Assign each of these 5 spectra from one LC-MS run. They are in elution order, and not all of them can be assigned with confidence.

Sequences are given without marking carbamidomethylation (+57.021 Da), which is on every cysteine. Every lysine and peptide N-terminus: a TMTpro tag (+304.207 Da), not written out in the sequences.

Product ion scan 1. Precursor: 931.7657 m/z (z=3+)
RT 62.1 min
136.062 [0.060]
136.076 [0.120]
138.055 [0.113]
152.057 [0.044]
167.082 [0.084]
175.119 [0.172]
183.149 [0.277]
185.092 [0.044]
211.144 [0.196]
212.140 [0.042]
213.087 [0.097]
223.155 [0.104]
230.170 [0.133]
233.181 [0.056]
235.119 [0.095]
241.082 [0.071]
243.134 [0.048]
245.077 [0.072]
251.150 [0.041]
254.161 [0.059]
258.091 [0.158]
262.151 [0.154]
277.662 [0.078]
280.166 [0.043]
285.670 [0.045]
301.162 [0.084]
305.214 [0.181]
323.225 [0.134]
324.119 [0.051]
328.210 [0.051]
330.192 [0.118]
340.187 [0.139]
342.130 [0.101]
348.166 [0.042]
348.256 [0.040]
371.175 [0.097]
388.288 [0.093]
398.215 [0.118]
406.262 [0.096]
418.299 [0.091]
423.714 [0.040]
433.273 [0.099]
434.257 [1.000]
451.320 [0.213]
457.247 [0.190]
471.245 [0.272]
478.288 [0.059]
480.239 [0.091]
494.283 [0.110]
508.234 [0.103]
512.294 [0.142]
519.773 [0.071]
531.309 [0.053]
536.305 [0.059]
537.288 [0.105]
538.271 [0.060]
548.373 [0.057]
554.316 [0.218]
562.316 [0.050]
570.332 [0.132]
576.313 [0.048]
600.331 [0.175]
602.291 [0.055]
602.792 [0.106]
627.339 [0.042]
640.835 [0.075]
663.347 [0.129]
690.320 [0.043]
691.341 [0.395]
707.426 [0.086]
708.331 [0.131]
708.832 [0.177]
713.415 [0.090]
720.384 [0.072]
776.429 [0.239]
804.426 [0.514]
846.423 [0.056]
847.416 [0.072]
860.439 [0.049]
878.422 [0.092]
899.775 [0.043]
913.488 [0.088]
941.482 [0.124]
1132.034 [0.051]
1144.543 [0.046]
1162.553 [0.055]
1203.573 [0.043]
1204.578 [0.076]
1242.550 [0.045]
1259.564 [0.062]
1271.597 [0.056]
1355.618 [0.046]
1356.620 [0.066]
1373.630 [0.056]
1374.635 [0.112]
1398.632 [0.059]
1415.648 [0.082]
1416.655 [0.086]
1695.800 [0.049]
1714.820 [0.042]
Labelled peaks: 175.119 y1+ +R | 434.257 b1+ +E | 531.309 b2+ +P | 691.341 b3+ +C | 804.426 b4+ +L | 941.482 b5+ +H | 471.245 b5++ | 519.773 b6++ +P | 576.313 b7++ +L | 640.835 b8++ +E | 301.162 y3-H3PO4+ | 554.316 y5-H3PO4+ | 277.662 y5-H3PO4++ | 846.423 y7-H3PO4+ | 423.714 y7-H3PO4++ | 1203.573 y10-H3PO4+ | 602.291 y10-H3PO4++ | 1415.648 y12-H3PO4+ | 708.331 y12-H3PO4++ | 406.262 a1+ | 663.347 a3+ | 776.429 a4+ | 913.488 a5+ | 324.119 int EPD-H2O | 340.187 int PLE | 342.130 int EPD | 371.175 int PCL | 508.234 int PCLH | 136.076 imm(Y) | 305.214 tag ion | 708.832 y12-H3PO4++ iso1 | 1416.655 y12-H3PO4+ iso1
Possible sequences:
1) EPCLHPLEPDEVEYEPRGS[+79.9663]R	99%

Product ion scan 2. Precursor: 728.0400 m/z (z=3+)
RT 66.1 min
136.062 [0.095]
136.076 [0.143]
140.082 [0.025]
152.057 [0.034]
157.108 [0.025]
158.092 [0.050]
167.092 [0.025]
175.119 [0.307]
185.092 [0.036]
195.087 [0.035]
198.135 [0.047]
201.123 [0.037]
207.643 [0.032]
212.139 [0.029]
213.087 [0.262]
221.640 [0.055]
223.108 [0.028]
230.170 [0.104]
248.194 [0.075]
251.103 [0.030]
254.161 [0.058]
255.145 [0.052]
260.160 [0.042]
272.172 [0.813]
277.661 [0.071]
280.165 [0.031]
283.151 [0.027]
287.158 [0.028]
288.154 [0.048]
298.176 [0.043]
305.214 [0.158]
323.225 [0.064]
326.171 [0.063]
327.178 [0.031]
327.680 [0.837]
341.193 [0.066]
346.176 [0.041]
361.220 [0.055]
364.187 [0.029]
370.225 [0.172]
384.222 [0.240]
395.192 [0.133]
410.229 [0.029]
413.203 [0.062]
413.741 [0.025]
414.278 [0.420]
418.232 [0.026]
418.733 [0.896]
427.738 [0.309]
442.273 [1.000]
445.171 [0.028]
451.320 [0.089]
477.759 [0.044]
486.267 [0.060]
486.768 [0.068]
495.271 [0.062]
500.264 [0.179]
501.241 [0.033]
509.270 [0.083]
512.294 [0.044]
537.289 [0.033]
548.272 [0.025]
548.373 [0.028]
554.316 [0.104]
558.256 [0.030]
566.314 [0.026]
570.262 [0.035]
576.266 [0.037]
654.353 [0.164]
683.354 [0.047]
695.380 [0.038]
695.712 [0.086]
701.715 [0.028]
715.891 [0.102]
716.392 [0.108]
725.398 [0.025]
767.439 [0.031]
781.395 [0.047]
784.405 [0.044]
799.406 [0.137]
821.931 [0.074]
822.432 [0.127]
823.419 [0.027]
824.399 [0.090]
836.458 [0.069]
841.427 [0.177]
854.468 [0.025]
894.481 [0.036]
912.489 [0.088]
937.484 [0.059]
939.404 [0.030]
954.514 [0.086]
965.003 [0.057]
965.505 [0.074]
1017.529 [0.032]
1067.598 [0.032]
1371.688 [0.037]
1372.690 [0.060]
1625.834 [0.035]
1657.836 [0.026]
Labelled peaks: 175.119 y1+ +R | 272.172 y2+ +P | 939.404 y8+ | 442.273 b1+ +H | 221.640 b1++ | 654.353 b3+ +PD | 327.680 b3++ | 767.439 b4+ +I | 384.222 b4++ | 854.468 b5+ +S | 427.738 b5++ | 1017.529 b6+ +Y | 509.270 b6++ | 157.108 y1-H2O+ | 158.092 y1-NH3+ | 254.161 y2-H2O+ | 255.145 y2-NH3+ | 341.193 y3-H3PO4+ | 554.316 y5-H3PO4+ | 277.661 y5-H3PO4++ | 683.354 y6-H3PO4+ | 784.405 y7-H3PO4+ | 841.427 y8-H3PO4+ | 954.514 y9-H3PO4+ | 477.759 y9-H3PO4++ | 1067.598 y10-H3PO4+ | 715.891 y13-H3PO4++ | 821.931 y15-H3PO4++ | 836.458 b5-H2O+ | 418.733 b5-H2O++ | 500.264 b6-H2O++ | 414.278 a1+ | 695.380 parent-H3PO4+++ | 185.092 int PD-CO | 201.123 int IS | 213.087 int PD | 223.108 int SY-CO | 251.103 int SY | 326.171 int PDI | 346.176 int ISY-H2O | 364.187 int ISY | 413.203 int PDIS | 576.266 int PDISY | 136.076 imm(Y) | 305.214 tag ion | 695.712 parent-H3PO4+++ iso1 | 716.392 y13-H3PO4++ iso1 | 822.432 y15-H3PO4++ iso1
Possible sequences:
1) HPDISYILGTEGRS[+79.9663]PR	99%

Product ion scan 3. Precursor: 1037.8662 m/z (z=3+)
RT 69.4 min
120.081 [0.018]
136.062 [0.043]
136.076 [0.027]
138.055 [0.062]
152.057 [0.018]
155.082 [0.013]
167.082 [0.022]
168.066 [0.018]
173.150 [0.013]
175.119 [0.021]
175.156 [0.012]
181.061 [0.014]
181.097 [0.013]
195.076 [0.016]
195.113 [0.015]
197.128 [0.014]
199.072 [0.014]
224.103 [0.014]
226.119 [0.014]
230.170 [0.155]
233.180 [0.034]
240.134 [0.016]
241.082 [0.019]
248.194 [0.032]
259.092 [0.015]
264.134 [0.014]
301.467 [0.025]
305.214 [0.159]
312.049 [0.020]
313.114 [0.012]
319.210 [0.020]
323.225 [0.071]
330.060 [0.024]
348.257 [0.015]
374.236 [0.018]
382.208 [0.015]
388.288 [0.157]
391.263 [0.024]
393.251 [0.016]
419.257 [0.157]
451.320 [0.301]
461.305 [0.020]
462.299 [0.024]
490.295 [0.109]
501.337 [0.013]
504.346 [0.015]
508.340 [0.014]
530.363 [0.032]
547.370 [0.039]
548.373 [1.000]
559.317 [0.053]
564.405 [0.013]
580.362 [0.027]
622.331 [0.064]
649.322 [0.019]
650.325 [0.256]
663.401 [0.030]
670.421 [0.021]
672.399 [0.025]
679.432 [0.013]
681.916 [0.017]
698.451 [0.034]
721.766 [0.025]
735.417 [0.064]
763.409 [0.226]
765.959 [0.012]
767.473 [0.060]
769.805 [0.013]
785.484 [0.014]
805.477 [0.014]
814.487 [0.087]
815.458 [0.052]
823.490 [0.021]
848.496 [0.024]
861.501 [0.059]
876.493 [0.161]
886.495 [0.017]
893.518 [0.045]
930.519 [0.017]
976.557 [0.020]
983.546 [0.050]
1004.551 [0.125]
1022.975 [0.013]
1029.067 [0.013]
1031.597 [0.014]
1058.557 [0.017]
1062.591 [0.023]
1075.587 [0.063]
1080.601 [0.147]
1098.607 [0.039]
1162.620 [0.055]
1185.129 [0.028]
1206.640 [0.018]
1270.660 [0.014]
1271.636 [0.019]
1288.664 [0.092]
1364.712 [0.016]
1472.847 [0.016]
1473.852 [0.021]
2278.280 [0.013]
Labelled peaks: 451.320 y1+ +K | 548.373 y2+ +P | 663.401 y3+ +D | 861.501 y5+ +PT | 419.257 b1+ +N | 490.295 b2+ +A | 650.325 b3+ +C | 763.409 b4+ +I | 876.493 b5+ +L | 1004.551 b6+ +Q | 1075.587 b7+ +A | 1162.620 b8+ +S | 530.363 y2-H2O+ | 930.519 y6-H3PO4+ | 681.916 y7-H3PO4++ | 765.959 y9-H3PO4++ | 814.487 y10-H3PO4++ | 1058.557 b7-NH3+ | 1288.664 b10-H3PO4+ | 391.263 a1+ | 462.299 a2+ | 622.331 a3+ | 735.417 a4+ | 848.496 a5+ | 976.557 a6+ | 195.113 int PP | 504.346 int AK | 698.451 int PPAK | 305.214 tag ion
Possible sequences:
1) NACILQASGS[+79.9663]PPAKS[+79.9663]PTDPK	98%

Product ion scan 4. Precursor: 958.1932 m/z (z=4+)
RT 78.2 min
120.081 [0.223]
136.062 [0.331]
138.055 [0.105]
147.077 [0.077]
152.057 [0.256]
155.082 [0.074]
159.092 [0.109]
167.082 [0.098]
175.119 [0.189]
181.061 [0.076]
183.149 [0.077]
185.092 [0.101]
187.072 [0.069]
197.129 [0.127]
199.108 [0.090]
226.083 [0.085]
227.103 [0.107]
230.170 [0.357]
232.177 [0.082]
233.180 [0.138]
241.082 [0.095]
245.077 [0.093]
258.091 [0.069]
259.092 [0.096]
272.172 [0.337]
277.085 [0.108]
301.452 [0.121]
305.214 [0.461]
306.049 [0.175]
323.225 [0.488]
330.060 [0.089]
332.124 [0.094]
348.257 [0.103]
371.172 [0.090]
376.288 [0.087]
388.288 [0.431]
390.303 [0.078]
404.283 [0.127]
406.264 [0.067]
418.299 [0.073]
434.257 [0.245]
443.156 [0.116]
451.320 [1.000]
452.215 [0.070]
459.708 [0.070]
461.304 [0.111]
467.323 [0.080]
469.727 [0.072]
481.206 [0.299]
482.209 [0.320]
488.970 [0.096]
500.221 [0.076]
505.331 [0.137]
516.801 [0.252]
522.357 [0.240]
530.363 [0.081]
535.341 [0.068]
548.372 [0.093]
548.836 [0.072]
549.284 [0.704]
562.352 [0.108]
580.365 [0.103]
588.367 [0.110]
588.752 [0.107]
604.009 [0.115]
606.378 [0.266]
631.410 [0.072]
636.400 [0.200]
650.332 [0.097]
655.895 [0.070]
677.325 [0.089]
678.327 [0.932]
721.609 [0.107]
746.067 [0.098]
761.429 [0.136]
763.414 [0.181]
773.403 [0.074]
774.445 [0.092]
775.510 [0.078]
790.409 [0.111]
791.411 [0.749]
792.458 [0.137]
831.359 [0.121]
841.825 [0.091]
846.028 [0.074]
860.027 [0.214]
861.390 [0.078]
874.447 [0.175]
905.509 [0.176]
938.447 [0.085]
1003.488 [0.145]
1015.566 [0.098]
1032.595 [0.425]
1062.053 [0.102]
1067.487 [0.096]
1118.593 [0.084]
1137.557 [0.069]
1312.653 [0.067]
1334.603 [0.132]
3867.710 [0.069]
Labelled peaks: 175.119 y1+ +R | 272.172 y2+ +P | 775.510 y4+ +AK | 1032.595 y6+ +PC | 516.801 y6++ | 488.970 y7+++ +K | 905.509 y10++ +SEE | 604.009 y10+++ | 434.257 b1+ +E | 549.284 b2+ +D | 678.327 b3+ +E | 791.411 b4+ +L | 938.447 b5+ +M[+15.9949] | 1067.487 b6+ +E | 1015.566 y6-NH3+ | 1062.053 y13-H3PO4++ | 1118.593 y14-H3PO4++ | 773.403 b4-H2O+ | 874.447 b5-CH4SO+ | 1003.488 b6-CH4SO+ | 406.264 a1+ | 650.332 a3+ | 763.414 a4+ | 761.429 int KPCA | 120.081 imm(F) | 305.214 tag ion
Possible sequences:
1) EDELM[+15.9949]EFS[+79.9663]DLES[+79.9663]DSEEKPCAKPR	98%

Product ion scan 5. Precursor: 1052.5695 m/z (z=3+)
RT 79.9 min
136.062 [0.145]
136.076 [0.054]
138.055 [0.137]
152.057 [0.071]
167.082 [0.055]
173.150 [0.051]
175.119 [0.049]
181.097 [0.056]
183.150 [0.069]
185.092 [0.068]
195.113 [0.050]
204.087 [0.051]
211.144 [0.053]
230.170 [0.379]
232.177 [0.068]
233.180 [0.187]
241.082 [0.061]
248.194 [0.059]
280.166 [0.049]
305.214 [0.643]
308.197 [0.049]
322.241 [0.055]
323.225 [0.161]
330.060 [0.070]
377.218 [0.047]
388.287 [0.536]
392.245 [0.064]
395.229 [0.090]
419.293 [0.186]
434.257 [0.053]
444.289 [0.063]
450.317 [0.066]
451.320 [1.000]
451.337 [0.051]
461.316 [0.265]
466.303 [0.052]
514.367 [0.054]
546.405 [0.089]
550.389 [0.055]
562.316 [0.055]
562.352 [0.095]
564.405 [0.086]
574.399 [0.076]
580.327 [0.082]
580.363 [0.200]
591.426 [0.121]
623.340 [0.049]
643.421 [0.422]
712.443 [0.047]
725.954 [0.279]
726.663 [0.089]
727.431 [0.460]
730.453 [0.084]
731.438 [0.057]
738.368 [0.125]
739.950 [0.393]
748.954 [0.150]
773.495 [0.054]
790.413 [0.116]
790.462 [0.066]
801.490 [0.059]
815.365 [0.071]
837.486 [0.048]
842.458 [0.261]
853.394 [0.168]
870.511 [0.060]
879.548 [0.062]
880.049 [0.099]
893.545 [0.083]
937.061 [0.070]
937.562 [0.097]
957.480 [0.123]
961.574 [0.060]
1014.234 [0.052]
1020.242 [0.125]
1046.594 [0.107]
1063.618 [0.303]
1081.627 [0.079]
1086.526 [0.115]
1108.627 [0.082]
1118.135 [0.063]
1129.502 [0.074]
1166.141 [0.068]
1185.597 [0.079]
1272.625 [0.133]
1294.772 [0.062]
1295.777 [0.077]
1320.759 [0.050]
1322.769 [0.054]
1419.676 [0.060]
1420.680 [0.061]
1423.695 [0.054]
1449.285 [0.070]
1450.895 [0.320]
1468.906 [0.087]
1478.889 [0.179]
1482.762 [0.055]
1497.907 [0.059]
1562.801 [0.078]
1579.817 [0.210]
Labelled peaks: 451.320 y1+ +K | 580.363 y2+ +E | 727.431 y3+ +F | 842.458 y4+ +D | 957.480 y5+ +D | 1086.526 y6+ +E | 1185.597 y7+ +V | 1272.625 y8+ +S | 1482.762 y10+ +PL | 1579.817 y11+ +P | 790.413 y11++ | 461.316 b1+ +R | 574.399 b2+ +L | 562.352 y2-H2O+ | 1562.801 y11-NH3+ | 643.421 b3-H2O+ | 730.453 b4-H2O+ | 731.438 b4-NH3+ | 801.490 b5-H2O+ | 1046.594 b8-H3PO4+ | 1478.889 b9-H3PO4+ | 739.950 b9-H3PO4++ | 893.545 b12-H3PO4++ | 937.061 b13-H3PO4++ | 1108.627 b16-H3PO4++ | 1166.141 b17-H3PO4++ | 546.405 a2+ | 308.197 int PPL | 395.229 int PPLS | 623.340 int PPLSVE | 305.214 tag ion | 937.562 b13-H3PO4++ iso1
Possible sequences:
1) RLSSAS[+79.9663]TGKPPLSVEDDFEK	40%
2) RLSSAST[+79.9663]GKPPLSVEDDFEK	30%
3) RLS[+79.9663]SASTGKPPLSVEDDFEK	15%
4) RLSS[+79.9663]ASTGKPPLSVEDDFEK	10%

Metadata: Derived from Mus musculus. The sample: run type: fraction series; material: leukemia cells from xenograft; health: CRLF2-rearranged Ph-like B-cell acute lymphoblastic leukemia; treatment: ruxolitinib in vivo; extract: TiO2 phosphopeptide enrichment; mixed channels: ruxolitinib 0, 3, 7, 28, 56 days in two xenograft models; fraction: 2. Proteins were subjected to digestion with trypsin. Tandem mass spectra were obtained on Q Exactive HF by means of HCD fragmentation.